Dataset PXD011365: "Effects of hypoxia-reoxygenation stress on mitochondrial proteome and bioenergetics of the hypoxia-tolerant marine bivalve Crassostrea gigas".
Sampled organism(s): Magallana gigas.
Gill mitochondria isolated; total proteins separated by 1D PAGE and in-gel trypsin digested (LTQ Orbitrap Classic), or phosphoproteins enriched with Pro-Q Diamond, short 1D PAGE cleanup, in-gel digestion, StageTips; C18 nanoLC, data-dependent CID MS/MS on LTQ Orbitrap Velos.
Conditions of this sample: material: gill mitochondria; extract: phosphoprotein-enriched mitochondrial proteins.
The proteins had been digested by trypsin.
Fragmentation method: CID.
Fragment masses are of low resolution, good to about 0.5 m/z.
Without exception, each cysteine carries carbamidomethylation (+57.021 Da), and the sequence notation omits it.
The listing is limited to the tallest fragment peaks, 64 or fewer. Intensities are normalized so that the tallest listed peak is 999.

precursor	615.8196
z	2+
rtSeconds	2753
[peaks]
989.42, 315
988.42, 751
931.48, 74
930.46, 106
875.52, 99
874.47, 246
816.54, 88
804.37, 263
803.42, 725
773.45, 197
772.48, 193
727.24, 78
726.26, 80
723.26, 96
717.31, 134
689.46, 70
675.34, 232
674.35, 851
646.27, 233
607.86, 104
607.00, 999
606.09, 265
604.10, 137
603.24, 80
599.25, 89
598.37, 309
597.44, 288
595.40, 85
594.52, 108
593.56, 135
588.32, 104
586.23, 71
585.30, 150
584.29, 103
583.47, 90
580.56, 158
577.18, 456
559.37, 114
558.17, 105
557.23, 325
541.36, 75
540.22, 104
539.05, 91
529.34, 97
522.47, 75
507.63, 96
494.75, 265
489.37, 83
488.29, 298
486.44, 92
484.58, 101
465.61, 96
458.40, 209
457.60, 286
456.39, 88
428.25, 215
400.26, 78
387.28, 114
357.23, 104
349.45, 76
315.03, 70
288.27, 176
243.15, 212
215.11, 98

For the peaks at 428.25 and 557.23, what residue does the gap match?
The peaks are 128.98 apart, matching glutamate (E) with residue mass 129.04.

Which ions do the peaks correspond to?
288.27 y2; 387.28 y3; 488.29 y4; 674.35 y6; 803.42 y7; 874.47 y8; 988.42 y9; 494.75 y9²⁺; 559.37 y10²⁺; 243.15 b2; 357.23 b3; 428.25 b4; 557.23 b5; 540.22 b5-NH3; 726.26 b7-NH3; 215.11 a2; 400.26 a4; 607.00 precursor-H2O²⁺; 489.37 y4 13C; 558.17 b5 13C; 675.34 y6 13C; 804.37 y7 13C; 875.52 y8 13C; 989.42 y9 13C

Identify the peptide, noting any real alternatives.
IENAEGETVLR
Chance of being right: 99%

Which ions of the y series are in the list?
y2, y3, y4, y6, y7, y8, y9 and y10.